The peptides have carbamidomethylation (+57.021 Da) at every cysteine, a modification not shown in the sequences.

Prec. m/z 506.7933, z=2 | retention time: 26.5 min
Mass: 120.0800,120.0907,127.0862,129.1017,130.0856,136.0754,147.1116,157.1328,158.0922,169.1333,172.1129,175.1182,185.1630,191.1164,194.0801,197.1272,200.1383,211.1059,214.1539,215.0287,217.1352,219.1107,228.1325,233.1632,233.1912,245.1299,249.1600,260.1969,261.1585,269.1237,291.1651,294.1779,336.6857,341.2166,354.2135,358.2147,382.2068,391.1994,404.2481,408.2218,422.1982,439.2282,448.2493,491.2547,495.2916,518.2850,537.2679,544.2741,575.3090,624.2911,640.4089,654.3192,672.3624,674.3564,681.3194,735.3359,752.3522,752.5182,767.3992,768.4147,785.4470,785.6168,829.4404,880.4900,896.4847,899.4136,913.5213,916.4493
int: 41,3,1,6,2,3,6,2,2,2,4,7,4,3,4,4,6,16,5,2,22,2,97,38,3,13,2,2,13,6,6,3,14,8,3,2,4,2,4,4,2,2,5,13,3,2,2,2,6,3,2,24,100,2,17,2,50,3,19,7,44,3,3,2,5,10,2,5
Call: VQLPGNLGSK (prob. 99%)
PTMs: none | Molecular formula: C44H77N13O14 | Calculated mass: 1011.5713 Da | Observed mass: 1011.572 Da
Matched peaks:
- y1-H2O, 129.1017
- y1-NH3, 130.0856
- y1, 147.1116
- a2, 200.1383
- b2-NH3, 211.1059
- b2, 228.1325
- internal-PGN, 269.1237
- y3, 291.1651
- y7²⁺, 336.6857
- b3, 341.2166
- internal-LPGN, 382.2068
- y4, 404.2481
- internal-PGNLG, 439.2282
- y9-H2O²⁺, 448.2493
- b5, 495.2916
- y5, 518.2850
- y6, 575.3090
- y7, 672.3624
- y8-NH3, 768.4147
- y8, 785.4470
- y9-NH3, 896.4847

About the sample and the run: Proteins were cut into peptides with trypsin. Spectra were recorded on Orbitrap Exploris 480 using HCD fragmentation.